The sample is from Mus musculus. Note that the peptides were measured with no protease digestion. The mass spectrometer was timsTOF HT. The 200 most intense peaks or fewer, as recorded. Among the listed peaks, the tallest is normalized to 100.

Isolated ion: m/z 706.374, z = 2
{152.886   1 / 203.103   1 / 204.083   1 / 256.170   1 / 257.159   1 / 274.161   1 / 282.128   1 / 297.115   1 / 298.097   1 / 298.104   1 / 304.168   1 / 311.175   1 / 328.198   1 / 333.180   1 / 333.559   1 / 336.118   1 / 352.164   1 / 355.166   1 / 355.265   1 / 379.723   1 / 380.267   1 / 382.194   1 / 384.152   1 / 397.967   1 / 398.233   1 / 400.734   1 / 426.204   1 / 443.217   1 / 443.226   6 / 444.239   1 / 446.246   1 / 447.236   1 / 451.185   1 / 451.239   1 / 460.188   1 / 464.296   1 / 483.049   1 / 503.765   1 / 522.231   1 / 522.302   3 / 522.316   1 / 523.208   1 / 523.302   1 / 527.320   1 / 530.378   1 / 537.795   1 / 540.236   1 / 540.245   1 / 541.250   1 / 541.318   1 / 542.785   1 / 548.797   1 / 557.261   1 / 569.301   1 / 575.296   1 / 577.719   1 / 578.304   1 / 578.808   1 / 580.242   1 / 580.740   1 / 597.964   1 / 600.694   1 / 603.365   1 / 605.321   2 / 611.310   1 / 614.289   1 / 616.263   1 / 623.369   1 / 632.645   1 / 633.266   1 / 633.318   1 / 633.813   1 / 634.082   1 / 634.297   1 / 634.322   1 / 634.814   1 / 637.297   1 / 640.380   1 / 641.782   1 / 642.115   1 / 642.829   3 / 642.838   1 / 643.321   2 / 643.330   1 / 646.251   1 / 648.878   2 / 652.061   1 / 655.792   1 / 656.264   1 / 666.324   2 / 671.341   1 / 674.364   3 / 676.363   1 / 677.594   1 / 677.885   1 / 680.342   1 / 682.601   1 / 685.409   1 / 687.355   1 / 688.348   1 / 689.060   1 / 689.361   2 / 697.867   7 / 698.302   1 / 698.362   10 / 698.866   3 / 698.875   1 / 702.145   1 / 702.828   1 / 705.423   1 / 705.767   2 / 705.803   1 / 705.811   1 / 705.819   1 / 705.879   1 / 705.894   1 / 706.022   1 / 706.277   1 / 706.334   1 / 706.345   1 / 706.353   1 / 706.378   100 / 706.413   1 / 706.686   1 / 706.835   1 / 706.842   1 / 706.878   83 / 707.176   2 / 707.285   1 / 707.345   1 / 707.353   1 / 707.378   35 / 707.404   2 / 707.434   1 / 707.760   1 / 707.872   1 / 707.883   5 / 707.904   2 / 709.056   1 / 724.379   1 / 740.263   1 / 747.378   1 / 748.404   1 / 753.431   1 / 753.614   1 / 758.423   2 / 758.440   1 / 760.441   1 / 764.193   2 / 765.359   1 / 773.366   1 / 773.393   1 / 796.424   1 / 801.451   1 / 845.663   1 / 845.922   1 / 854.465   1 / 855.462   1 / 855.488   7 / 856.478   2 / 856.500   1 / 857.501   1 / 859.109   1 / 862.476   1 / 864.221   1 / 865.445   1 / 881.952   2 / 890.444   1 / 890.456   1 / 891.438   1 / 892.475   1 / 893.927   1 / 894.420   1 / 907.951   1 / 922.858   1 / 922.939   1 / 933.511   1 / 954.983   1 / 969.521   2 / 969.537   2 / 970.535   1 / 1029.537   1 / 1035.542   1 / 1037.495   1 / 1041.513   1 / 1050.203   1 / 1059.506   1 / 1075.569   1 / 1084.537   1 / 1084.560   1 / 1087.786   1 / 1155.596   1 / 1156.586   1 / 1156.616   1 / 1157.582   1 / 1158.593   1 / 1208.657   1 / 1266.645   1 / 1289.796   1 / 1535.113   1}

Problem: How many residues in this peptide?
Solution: Length: 12 residues.

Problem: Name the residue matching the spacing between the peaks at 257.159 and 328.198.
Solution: The distance between the peaks is 71.039, which fits the residue mass of alanine (A), 71.037.

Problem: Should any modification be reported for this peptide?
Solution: None.

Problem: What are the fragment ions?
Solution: 522.30 y4; 758.42 y6; 379.72 y6++; 855.49 y7; 969.52 y8; 1084.56 y9; 542.79 y9++; 1155.60 y10; 578.30 y10++; 257.16 b2; 328.20 b3; 443.23 b4; 557.26 b5; 890.44 b8; 537.80 b10++; 569.30 y10-H2O++; 1266.65 y11-NH3; 633.32 y11-H2O++; 311.18 b3-NH3; 426.20 b4-NH3; 540.24 b5-NH3; 637.30 b6-NH3; 773.37 b7-H2O; 697.87 precursor-NH3++; 706.38 precursor++; 523.30 y4 isotope; 578.81 y10++ isotope; 633.81 y11-H2O++ isotope

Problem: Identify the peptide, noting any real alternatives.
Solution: KQADNPHVALYR
Confidence: 0.99

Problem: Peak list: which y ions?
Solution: y4, y6, y7, y8, y9 and y10.